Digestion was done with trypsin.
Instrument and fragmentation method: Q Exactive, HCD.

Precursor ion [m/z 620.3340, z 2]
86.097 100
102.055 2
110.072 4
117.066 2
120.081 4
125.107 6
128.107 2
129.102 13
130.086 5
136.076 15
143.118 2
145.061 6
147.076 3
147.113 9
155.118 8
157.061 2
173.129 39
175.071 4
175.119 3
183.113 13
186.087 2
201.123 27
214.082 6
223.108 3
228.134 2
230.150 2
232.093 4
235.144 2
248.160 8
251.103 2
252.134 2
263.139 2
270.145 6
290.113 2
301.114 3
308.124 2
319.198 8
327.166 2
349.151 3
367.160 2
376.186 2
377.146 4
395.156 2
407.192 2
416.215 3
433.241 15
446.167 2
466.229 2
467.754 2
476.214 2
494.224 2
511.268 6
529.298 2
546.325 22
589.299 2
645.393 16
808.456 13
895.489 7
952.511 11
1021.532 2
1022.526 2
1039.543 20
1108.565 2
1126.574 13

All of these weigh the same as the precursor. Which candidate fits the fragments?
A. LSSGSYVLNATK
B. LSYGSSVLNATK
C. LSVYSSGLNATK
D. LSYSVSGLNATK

(A)
Match counts for b and y ions: 12 for A, 9 for B, 8 for C and 8 for D.

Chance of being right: 99%
Identified fragments: 147.11 [y1 +K], 248.16 [y2 +T], 319.20 [y3 +A], 433.24 [y4 +N], 546.33 [y5 +L], 645.39 [y6 +V], 808.46 [y7 +Y], 895.49 [y8 +S], 952.51 [y9 +G], 1039.54 [y10 +S], 1126.57 [y11 +S], 201.12 [b2 +LS], 129.10 [y1-H2O], 130.09 [y1-NH3], 230.15 [y2-H2O], 416.22 [y4-NH3], 529.30 [y5-NH3], 467.75 [y9-H2O^2+], 1021.53 [y10-H2O], 511.27 [y10-H2O^2+], 1108.57 [y11-H2O], 183.11 [b2-H2O], 270.15 [b3-H2O], 327.17 [b4-H2O], 173.13 [a2], 117.07 [SG-CO internal], 145.06 [SG internal], 147.08 [SS-CO internal], 157.06 [SS-H2O internal], 175.07 [SS internal], 186.09 [NA internal], 214.08 [SSG-H2O internal], 223.11 [SY-CO internal], 228.13 [LN internal], 232.09 [SSG internal], 235.14 [YV-CO internal], 251.10 [SY internal], 263.14 [YV internal], 290.11 [GSY-H2O internal], 308.12 [GSY internal], 395.16 [SGSY internal], 407.19 [GSYV internal], 86.10 [imm L/I], 136.08 [imm Y]